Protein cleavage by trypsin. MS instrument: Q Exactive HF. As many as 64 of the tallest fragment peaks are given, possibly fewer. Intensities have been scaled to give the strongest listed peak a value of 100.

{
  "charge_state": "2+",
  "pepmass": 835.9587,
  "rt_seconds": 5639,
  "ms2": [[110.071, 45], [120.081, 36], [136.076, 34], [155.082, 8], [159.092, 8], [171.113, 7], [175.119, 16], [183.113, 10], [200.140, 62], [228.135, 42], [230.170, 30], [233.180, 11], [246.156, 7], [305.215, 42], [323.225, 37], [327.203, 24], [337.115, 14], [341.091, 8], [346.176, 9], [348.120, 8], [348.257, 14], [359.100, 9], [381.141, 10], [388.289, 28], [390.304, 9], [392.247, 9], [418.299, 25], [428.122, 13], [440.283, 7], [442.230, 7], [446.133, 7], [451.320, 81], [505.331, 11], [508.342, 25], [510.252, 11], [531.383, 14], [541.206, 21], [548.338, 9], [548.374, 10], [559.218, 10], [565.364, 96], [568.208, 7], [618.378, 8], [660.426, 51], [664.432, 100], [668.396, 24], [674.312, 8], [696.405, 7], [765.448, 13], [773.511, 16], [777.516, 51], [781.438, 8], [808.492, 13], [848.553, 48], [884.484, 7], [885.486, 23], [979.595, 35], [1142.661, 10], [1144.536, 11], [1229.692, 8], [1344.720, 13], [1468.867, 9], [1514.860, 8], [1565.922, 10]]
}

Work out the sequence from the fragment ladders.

A neutral mass of 1669.903 Da follows from the precursor at m/z 835.9587 with charge 2+.

From the C-terminus, the y series, with water plus one proton (19.018) as its origin:
y1 451.320: +432.302 = K(+304.21)
y2 565.364: +114.044 = N
y3 664.432: +99.068 = V
y4 777.516: +113.084 = L/I
y5 848.553: +71.037 = A
y6 979.595: +131.042 = M
y7 1142.661: +163.066 = Y
y8 1229.692: +87.031 = S
y9 1344.720: +115.028 = D
End of the y ladder to MH+: 326.19 = a gap, not read here

Reading from the N-terminal end, the b series starts at a proton (1.007):
b2 228.135: +227.128 = tentatively A + R, or L/I + N, or Q + V, order unknown
b3 327.203: +99.068 = V
b4 442.230: +115.027 = D

Sequence with mass gaps: [227.128]VDSYMALVNK(tmtpro). Each L may be isoleucine.

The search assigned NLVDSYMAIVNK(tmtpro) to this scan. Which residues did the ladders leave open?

227.128: NL, 227.127 by calculation
Calculated mass 1669.903 Da; observed 1669.903 Da.

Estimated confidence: almost certain
Ions assigned: 136.076: immonium Y, 200.140: a2, 228.135: b2, 305.215: intact tag, 327.203: b3, 442.230: b4, 451.320: y1, 548.338: y2-NH3, 565.364: y2, 664.432: y3, 674.312: b6-H2O, 777.516: y4, 848.553: y5, 979.595: y6, 1142.661: y7, 1229.692: y8, 1344.720: y9